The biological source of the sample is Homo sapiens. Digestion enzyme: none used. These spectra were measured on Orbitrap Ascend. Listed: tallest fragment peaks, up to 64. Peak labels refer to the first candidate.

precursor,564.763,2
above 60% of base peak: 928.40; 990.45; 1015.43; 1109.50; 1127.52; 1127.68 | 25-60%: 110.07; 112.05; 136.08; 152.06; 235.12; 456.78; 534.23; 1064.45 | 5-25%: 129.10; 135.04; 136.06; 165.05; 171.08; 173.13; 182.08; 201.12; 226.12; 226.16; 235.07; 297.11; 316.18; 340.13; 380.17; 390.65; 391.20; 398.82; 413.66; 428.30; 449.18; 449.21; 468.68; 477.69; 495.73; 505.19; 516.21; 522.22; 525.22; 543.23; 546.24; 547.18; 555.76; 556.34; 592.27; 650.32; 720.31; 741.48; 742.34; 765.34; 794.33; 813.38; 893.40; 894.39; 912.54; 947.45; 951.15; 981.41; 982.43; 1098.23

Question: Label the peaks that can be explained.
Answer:
182.08 → y1 +Y
742.34 → y6
813.38 → y7 +A
928.40 → y8 +D
1015.43 → y9 +S
201.12 → b2 +IS
947.45 → b9
173.13 → a2
555.76 → parent-H2O²⁺
136.08 → immonium Y

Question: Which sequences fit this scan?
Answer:
- ISDASRTSEY | 0.99